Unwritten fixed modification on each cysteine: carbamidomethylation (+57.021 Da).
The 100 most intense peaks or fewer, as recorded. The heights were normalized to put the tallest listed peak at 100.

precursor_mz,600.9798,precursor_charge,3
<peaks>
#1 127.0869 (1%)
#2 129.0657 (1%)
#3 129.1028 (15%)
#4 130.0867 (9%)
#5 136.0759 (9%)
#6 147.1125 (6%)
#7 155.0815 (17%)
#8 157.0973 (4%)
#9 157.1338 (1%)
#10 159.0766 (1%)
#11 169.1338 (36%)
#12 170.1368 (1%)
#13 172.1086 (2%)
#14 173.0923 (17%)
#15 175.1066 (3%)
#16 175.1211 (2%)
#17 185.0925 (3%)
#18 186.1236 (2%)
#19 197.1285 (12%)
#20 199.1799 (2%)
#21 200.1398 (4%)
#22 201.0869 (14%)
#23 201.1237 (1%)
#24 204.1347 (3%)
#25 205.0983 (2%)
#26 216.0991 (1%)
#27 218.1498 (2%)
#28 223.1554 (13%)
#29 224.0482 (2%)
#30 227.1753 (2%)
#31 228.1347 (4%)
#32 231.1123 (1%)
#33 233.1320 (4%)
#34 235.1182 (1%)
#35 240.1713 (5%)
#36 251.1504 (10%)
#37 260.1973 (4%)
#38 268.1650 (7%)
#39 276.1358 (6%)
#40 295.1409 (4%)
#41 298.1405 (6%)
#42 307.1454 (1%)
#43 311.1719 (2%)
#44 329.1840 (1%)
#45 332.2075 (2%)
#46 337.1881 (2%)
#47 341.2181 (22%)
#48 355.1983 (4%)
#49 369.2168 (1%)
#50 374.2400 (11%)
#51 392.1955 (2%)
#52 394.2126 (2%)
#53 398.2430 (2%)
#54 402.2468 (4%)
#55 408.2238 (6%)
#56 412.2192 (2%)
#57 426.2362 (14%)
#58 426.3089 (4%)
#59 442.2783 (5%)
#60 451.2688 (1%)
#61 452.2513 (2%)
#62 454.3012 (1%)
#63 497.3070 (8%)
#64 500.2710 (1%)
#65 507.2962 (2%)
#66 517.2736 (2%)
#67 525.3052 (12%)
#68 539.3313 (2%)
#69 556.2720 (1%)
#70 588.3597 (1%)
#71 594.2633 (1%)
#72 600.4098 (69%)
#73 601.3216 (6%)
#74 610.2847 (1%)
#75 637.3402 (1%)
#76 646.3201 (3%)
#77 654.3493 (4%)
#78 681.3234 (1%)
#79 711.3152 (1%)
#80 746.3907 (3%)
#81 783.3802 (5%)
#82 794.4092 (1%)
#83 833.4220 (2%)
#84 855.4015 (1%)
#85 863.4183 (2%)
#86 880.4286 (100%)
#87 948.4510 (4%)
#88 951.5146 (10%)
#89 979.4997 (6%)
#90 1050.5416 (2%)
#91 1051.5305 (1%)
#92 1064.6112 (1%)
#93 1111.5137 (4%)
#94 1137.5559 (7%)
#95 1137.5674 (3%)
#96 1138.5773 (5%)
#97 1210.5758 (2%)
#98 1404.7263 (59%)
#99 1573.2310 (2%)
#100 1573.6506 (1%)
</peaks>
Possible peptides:
* AEPVPGISAVPHEDNLR | very high
Mods: none | Formula: C78H125N23O26 | Calculated monoisotopic mass: 1799.9166 Da | Precursor error: +0.5 ppm | Share of listed intensity explained: 40% | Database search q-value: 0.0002 | From protein: E2 ubiquitin-conjugating enzyme (BJF96_g7843, A0A2J8EI07) | Location: 16-32 | Measured neutral mass: 1799.918 Da | Residues the ladder does not order: A1-E2, G6-I7, N15-L16
Assignments: [(880.4286, "y7"), (1404.7263, "y13"), (173.0923, "a2"), (201.0869, "b2"), (426.2362, "int(PGISA)"), (525.3052, "int(PGISAV)"), (268.1650, "int(PGI)"), (979.4997, "y8"), (298.1405, "b3"), (783.3802, "y6"), (355.1983, "int(PGIS)"), (654.3493, "y12++"), (402.2468, "y3"), (646.3201, "y5"), (1137.5674, "y10"), (863.4183, "y7-NH3"), (175.1211, "y1"), (392.1955, "y6++"), (517.2736, "y4"), (1050.5416, "y9"), (329.1840, "int(GISA)")]

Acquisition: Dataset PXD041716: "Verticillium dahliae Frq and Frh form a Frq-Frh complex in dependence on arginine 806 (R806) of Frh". Taxonomy: Verticillium dahliae JR2. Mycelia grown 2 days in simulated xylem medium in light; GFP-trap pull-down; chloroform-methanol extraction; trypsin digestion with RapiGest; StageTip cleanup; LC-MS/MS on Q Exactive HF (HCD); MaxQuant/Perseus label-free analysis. Sample conditions: strain: JR2; material: mycelium; medium: simulated xylem medium; time: 2 days; extract: GFP pull-down eluate. The peptides come from proteins digested with trypsin. The mass spectrometer used for acquisition was Q Exactive HF. Fragments with a clear isotope pattern were recalculated as singly charged ions.